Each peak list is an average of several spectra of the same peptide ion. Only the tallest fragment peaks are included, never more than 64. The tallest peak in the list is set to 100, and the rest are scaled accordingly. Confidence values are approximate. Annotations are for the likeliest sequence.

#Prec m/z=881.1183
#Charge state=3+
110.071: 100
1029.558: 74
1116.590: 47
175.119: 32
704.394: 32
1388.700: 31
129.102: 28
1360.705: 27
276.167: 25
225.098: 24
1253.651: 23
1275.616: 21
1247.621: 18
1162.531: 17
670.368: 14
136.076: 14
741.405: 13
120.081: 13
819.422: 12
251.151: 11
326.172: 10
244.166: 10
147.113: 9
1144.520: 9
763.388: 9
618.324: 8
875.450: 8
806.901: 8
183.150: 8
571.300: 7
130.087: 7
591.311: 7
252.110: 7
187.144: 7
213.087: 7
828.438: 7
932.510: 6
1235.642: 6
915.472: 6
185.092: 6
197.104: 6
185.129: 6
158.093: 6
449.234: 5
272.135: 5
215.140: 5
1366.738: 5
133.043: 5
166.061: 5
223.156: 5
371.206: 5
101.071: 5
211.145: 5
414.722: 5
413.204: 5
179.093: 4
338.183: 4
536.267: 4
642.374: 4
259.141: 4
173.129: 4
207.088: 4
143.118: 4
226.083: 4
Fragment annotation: [(110.071, "Imm-H"), (133.043, "Imm-C(cam)"), (158.093, "y1-NH3"), (175.119, "y1"), (183.150, "int PI-CO"), (185.092, "int SP"), (197.104, "int HS-CO"), (207.088, "int HS-H2O"), (211.145, "int PI"), (223.156, "int LH-CO"), (225.098, "int HS"), (251.151, "int LH"), (259.141, "y2-NH3"), (272.135, "b2"), (276.167, "y2"), (326.172, "int PID"), (338.183, "int LHS"), (371.206, "b6²⁺"), (413.204, "int SPID"), (414.722, "b7²⁺"), (449.234, "b8-H2O²⁺"), (571.300, "b4"), (591.311, "y5"), (618.324, "y11-H2O²⁺"), (642.374, "a5"), (670.368, "b5"), (704.394, "y6"), (741.405, "b6"), (763.388, "b13²⁺"), (806.901, "b14²⁺"), (819.422, "y7"), (828.438, "b7"), (875.450, "prec-NH3³⁺"), (915.472, "b8"), (932.510, "y8"), (1029.558, "y9"), (1116.590, "y10"), (1144.520, "b10-H2O"), (1162.531, "b10"), (1235.642, "y11-H2O"), (1247.621, "a11"), (1253.651, "y11"), (1275.616, "b11"), (1360.705, "a12"), (1366.738, "y12"), (1388.700, "b12")]
First choice: RDLWVASSC[+57.0215]SLLHSPIDLSVETR (high)
Formula: C114H185N33O37S; Share of listed intensity explained: 83%; Bonds covered: 17 of 22; Protein match: 5-methyltetrahydropteroyltriglutamate--homocysteine methyltransferase (metE, P25665); Position in protein: 315-337; Protein's organism: Escherichia coli; Order not shown by the fragments: R1-D2, L3-W4, C9-S10, S19-E21

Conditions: Species sampled: Escherichia coli. Fragmented using HCD.